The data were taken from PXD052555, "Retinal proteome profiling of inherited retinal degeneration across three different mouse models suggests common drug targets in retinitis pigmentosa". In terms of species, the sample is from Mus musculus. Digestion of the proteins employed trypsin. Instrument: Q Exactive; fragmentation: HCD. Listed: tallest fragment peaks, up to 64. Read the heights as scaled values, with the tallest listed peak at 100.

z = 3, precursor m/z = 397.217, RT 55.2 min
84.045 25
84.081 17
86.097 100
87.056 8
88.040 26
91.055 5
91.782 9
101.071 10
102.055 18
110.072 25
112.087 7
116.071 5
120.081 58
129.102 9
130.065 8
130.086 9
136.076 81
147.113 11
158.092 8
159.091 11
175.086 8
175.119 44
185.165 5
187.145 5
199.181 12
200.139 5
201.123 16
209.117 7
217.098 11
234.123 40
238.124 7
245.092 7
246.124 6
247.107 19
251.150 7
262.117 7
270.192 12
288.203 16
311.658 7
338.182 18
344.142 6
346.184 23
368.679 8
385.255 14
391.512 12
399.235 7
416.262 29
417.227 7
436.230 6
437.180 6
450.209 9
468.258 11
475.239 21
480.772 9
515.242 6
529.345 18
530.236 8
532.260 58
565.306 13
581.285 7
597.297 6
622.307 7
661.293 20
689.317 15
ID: RLM(ox)DELQLR (almost certain)
Formula: C49H88N16O16S | Matched intensity: 42% | Cleavages seen: 7 of 8 | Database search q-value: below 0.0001 | Source protein: Rod outer segment membrane protein 1 (Rom1, P32958) | Position in protein: 157-165 | Measured neutral mass: 1188.629 Da
Marked peaks: 175.119 is y1 | 288.203 is y2 | 416.262 is y3 | 529.345 is y4 | 270.192 is b2 | 417.227 is b3 | 209.117 is b3(2+) | 532.260 is b4 | 661.293 is b5 | 158.092 is y1-17 | 399.235 is y3-17 | 468.258 is b4-64 | 597.297 is b5-64 | 84.045 is imm. E-18 | 86.097 is imm. L/I | 88.040 is imm. D | 101.071 is imm. Q | 102.055 is imm. E | 112.087 is imm. R-17